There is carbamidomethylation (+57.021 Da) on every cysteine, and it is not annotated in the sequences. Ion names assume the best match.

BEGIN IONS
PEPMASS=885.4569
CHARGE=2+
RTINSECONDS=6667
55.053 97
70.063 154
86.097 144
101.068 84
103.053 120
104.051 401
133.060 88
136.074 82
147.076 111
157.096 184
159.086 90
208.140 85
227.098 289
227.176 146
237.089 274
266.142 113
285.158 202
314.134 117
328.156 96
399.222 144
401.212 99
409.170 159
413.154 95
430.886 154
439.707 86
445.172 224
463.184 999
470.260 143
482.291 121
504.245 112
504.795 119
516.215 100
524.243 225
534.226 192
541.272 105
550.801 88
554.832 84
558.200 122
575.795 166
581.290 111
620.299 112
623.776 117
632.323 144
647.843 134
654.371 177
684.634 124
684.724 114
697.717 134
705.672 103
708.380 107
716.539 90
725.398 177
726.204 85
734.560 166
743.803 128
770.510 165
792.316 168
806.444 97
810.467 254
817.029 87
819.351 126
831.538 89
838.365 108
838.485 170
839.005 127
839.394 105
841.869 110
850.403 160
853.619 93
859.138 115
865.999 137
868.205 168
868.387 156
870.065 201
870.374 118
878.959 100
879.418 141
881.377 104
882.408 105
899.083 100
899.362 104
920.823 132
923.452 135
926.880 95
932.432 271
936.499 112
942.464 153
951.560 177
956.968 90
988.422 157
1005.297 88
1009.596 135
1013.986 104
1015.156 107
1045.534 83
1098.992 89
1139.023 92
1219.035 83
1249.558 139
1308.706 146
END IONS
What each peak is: 463.184 (y(4)), 104.051 (imm M), 237.089 (y(2)), 932.432 (y(9)), 524.243 (b(6)-NH3), 445.172 (y(4)-H2O), 285.158 (b(3)), 534.226 (y(5)), 725.398 (b(8)), 951.560 (b(10)), 838.485 (b(9)), 70.063 (imm P), 399.222 (internal IGVE), 86.097 (imm L/I), 819.351 (y(8)), 314.134 (internal PES), 708.380 (b(8)-NH3), 541.272 (b(6)), 516.215 (y(5)-H2O), 1045.534 (y(10))
Sequence: NAVANALAIIGVEAPESM
Chance of being right: 90%
Modifications: none
Chemical formula: C76H128N20O26S
Precursor error: -2.1 ppm
Matched intensity: 31%
Cleavages seen: 8 of 17
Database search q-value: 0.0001
From protein: Arginine--tRNA ligase (argS, I3R1D8)
Protein positions: 570-587
Organism: Haloferax mediterranei
Order taken from the database: N1-V3, A4-A6, L7-A8, G11-E13, P15-E16, S17-M18

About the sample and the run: The sample was taken from Haloferax mediterranei ATCC 33500. Conditions of this sample: strain: R-4 (ATCC 33500); material: membrane fraction (detergent micelles); genotype: wild type; treatment: anaerobic with 50 mM nitrate (denitrifying); time: 6 days anaerobic incubation; medium: 20% salt water with 0.5% yeast extract; extract: Triton X-100 solubilised membrane proteins; method: reversed-phase peptide LC, positive ESI QTOF, Auto MS/MS. The protease here was trypsin. Fragmented using CID.